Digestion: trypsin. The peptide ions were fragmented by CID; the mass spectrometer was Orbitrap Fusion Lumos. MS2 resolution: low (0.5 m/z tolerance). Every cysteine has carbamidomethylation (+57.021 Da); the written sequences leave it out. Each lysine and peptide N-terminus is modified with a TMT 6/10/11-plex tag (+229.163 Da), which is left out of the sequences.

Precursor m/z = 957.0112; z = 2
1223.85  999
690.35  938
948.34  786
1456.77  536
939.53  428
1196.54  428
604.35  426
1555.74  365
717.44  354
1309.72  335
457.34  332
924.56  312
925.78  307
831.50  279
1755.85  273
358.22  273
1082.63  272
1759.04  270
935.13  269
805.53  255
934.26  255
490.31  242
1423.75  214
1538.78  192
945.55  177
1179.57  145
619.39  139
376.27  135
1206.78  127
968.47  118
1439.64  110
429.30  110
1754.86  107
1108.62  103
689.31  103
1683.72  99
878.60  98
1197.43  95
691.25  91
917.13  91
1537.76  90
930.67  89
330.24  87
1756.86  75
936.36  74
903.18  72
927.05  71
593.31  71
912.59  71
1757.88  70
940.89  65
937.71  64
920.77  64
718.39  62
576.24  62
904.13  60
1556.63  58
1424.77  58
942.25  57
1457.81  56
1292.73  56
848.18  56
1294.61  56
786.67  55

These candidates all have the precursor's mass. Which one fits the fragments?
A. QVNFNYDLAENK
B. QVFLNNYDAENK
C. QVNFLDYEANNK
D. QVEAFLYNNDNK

B, i.e. QVFLNNYDAENK. b and y ion matches: 13 for A, 22 for B, 13 for C and 9 for D.

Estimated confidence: near certain
Ion assignments:
  376.27 y1
  490.31 y2
  619.39 y3
  690.35 y4
  805.53 y5
  968.47 y6
  1082.63 y7
  1196.54 y8
  1309.72 y9
  1456.77 y10
  1555.74 y11
  358.22 b1
  457.34 b2
  604.35 b3
  717.44 b4
  831.50 b5
  945.55 b6
  1108.62 b7
  1294.61 b9
  1423.75 b10
  1537.76 b11
  1179.57 y8-NH3
  1292.73 y9-NH3
  1439.64 y10-NH3
  1538.78 y11-NH3
  330.24 a1
  429.30 a2
  576.24 a3
  948.34 prec-H2O²⁺
  691.25 y4 isotope
  718.39 b4 isotope
  1197.43 y8 isotope
  1424.77 b10 isotope
  1457.81 y10 isotope
  1556.63 y11 isotope